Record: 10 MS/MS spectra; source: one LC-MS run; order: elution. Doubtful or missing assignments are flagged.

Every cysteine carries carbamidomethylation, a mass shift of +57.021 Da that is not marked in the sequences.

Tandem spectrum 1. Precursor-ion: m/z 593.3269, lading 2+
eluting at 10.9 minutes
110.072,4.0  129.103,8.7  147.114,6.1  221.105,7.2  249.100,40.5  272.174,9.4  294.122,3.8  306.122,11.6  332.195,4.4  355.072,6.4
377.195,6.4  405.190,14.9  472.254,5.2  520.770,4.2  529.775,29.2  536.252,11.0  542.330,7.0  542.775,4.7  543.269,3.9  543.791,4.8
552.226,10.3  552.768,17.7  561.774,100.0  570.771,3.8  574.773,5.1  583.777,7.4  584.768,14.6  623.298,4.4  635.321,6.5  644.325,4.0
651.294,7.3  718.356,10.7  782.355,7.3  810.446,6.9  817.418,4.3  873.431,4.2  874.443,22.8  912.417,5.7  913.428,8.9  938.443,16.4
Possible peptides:
1. VTVDLKEEPR | 60%
2. KINSAPPTETK | 5%
Different peptides fit this precursor.
Fragment annotation under the best match:
m/z 272.17: y2
m/z 543.79: y9^2+

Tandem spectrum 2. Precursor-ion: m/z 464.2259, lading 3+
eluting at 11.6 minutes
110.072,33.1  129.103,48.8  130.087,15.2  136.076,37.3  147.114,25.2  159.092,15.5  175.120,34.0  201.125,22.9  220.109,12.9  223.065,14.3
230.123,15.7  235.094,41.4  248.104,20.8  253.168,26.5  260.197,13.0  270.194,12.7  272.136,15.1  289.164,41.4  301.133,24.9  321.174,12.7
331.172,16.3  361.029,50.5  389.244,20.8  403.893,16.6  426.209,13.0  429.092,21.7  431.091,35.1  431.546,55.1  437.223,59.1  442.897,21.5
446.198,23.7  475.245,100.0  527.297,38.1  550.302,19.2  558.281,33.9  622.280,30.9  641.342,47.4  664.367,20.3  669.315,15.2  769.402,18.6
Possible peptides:
1. LRQENQM(+15.99)WNR | 99%
Fragment annotation:
m/z 159.09: imm(W)
m/z 175.12: y1
m/z 253.17: b2-17
m/z 270.19: b2
m/z 272.14: y2-17
m/z 289.16: y2
m/z 321.17: b5^2+
m/z 442.90: p-64^3+
m/z 475.25: y3
m/z 527.30: b4
m/z 558.28: y4-64
m/z 622.28: y4
m/z 641.34: b5
m/z 769.40: b6

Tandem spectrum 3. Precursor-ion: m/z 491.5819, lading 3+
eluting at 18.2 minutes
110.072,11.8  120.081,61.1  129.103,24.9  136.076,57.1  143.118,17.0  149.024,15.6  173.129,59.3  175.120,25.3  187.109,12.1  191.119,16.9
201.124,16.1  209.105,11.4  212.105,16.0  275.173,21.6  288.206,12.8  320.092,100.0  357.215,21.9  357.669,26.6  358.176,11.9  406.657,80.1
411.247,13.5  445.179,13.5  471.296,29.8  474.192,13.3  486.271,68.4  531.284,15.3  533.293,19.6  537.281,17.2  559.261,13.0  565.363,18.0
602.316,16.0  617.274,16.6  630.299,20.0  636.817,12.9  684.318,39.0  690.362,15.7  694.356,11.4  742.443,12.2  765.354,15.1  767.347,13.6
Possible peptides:
1. TVAHAGM(+15.99)VGFPNAGK | 90%
Fragment annotation:
m/z 110.07: imm(H)
m/z 120.08: imm(F)
m/z 129.10: y1-18
m/z 173.13: a2
m/z 187.11: y2-17
m/z 201.12: b2
m/z 275.17: y3
m/z 486.27: y5
m/z 537.28: b6
m/z 636.82: y13^2+
m/z 684.32: b7
m/z 690.36: y7

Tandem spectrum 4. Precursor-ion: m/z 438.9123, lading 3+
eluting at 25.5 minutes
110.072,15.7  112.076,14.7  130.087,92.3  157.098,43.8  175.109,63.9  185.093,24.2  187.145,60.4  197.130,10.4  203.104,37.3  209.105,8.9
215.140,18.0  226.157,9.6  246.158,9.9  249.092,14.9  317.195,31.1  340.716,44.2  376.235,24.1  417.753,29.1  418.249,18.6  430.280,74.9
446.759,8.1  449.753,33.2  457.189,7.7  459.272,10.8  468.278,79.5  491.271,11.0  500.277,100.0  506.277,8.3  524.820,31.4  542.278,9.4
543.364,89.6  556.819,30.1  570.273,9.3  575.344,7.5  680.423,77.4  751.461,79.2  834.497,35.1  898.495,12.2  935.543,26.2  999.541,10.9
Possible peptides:
1. TTITM(+15.99)AHLLAAR | 99%
Fragment annotation:
m/z 110.07: imm(H)
m/z 175.11: a2
m/z 185.09: b2-18
m/z 187.15: int(TI-28)
m/z 197.13: int(TI-18)
m/z 203.10: b2
m/z 209.11: int(AH)
m/z 215.14: int(TI)
m/z 246.16: y2
m/z 249.09: int(TM(+15.99))
m/z 317.20: y3
m/z 340.72: y6^2+
m/z 376.24: y7^2+
m/z 417.75: y8-64^2+
m/z 430.28: y4
m/z 449.75: y8^2+
m/z 457.19: int(TM(+15.99)AH)
m/z 468.28: y9-64^2+
m/z 491.27: y9-18^2+
m/z 500.28: y9^2+
m/z 524.82: y10-64^2+
m/z 543.36: y5
m/z 556.82: y10^2+
m/z 680.42: y6
m/z 751.46: y7
m/z 834.50: y8-64
m/z 898.50: y8
m/z 935.54: y9-64
m/z 999.54: y9

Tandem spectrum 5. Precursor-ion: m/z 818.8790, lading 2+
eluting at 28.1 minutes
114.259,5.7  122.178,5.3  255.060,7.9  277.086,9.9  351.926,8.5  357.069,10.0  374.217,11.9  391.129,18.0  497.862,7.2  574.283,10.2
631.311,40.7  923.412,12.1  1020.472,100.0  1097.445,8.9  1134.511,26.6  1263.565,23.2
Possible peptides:
1. LLM(+15.99)ENPYEGPDSQK | 90%
Fragment annotation:
m/z 277.09: int(M(+15.99)E)
m/z 374.22: b3
m/z 391.13: int(M(+15.99)EN)
m/z 574.28: y5
m/z 631.31: y6
m/z 923.41: y8
m/z 1020.47: y9
m/z 1134.51: y10
m/z 1263.57: y11

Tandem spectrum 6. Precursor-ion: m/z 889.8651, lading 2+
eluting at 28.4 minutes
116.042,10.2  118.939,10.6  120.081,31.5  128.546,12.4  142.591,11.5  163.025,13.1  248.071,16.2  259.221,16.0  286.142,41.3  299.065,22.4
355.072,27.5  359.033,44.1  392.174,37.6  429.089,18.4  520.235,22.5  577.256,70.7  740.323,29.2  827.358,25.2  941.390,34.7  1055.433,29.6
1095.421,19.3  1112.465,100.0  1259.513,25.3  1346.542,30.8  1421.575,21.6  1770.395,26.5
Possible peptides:
1. EGVFSM(+15.99)GNNSYGQCGR | 99%
Fragment annotation:
m/z 120.08: imm(F)
m/z 286.14: b3
m/z 392.17: y3
m/z 520.24: b5
m/z 577.26: y5
m/z 740.32: y6
m/z 827.36: y7
m/z 941.39: y8
m/z 1055.43: y9
m/z 1095.42: y10-17
m/z 1112.47: y10
m/z 1259.51: b12
m/z 1346.54: y12

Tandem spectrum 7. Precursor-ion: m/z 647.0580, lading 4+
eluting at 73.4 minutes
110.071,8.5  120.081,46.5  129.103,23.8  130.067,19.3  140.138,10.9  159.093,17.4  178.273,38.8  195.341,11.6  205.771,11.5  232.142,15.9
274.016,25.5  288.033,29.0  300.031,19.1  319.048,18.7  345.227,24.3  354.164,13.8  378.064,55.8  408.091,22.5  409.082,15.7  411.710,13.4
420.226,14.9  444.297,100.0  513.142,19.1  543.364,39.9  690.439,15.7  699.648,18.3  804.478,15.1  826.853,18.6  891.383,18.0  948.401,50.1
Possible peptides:
1. VYEEKREQEDCWENFVVLGR | 90%
Fragment annotation:
m/z 120.08: imm(F)
m/z 159.09: imm(W)
m/z 232.14: y2
m/z 345.23: y3
m/z 444.30: y4
m/z 543.36: y5
m/z 690.44: y6
m/z 804.48: y7
m/z 826.85: b12^2+
m/z 891.38: b13^2+
m/z 948.40: b14^2+

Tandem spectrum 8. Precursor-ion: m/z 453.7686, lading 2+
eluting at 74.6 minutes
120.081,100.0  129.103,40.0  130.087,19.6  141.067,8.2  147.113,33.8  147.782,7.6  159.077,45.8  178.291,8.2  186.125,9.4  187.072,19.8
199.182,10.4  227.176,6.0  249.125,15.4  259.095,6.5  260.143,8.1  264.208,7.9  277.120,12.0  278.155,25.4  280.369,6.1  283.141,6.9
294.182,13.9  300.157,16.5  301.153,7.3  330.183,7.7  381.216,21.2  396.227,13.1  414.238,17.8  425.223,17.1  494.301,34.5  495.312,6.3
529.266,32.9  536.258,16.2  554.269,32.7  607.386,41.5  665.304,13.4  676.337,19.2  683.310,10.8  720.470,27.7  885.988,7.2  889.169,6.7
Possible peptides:
1. DALLLSFK | 99%
Fragment annotation:
m/z 120.08: imm(F)
m/z 129.10: y1-18
m/z 130.09: y1-17
m/z 147.11: y1
m/z 159.08: a2
m/z 187.07: b2
m/z 199.18: int(LL-28)
m/z 227.18: int(LL)
m/z 294.18: y2
m/z 300.16: b3
m/z 381.22: y3
m/z 494.30: y4
m/z 607.39: y5
m/z 720.47: y6
Likely co-fragmented peptide: DGKLDFEEFMK (3+, m/z 453.55): y2 278.16, b3 301.15, b4 414.24, y3 425.22, b5 529.27, y4 554.27, b6 676.34, y5 683.31

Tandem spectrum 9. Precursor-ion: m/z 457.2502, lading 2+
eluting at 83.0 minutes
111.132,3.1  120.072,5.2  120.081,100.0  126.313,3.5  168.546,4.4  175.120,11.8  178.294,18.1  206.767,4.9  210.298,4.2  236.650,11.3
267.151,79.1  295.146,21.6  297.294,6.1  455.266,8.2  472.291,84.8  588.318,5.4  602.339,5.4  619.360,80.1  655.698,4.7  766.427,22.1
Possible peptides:
1. FFFPSLR | 99%
Fragment annotation:
m/z 120.08: imm(F)
m/z 175.12: y1
m/z 236.65: y4^2+
m/z 267.15: a2
m/z 295.15: b2
m/z 455.27: y4-17
m/z 472.29: y4
m/z 602.34: y5-17
m/z 619.36: y5
m/z 766.43: y6

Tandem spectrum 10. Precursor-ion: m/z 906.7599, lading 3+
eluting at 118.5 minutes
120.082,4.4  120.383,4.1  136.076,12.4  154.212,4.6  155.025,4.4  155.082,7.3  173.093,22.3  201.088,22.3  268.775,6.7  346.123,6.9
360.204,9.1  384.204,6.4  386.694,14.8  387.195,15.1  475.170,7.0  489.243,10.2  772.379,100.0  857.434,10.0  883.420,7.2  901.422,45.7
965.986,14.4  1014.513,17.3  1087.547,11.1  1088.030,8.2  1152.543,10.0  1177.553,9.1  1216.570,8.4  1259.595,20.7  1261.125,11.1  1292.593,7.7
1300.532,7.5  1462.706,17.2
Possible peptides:
1. AESEEEIFAHLGLDYIEPWERNA | 90%
Fragment annotation:
m/z 120.08: imm(F)
m/z 136.08: imm(Y)
m/z 173.09: a2
m/z 201.09: b2
m/z 360.20: y3
m/z 386.69: y6^2+
m/z 475.17: int(ESEE)
m/z 489.24: y4
m/z 772.38: y6
m/z 883.42: y7-18
m/z 901.42: y7
m/z 965.99: y16^2+
m/z 1014.51: y8
m/z 1177.55: y9
m/z 1259.60: y21^2+
m/z 1292.59: y10
m/z 1462.71: y12

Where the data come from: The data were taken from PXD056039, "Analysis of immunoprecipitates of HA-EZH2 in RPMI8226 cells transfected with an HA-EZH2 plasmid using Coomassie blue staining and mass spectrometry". The biological source of the sample is Homo sapiens. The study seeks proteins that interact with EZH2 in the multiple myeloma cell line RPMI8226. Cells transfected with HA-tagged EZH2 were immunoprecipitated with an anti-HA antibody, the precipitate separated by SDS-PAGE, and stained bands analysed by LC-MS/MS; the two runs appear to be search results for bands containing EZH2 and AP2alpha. The sample: strain: RPMI8226; material: myeloma cell line immunoprecipitate; genotype: transfected with HA-EZH2 plasmid; treatment: anti-HA immunoprecipitation (bait HA-EZH2); extract: anti-HA immunoprecipitate, SDS-PAGE gel band, trypsin digest. Digestion: trypsin. MS instrument: LTQ Orbitrap | fragmentation: HCD.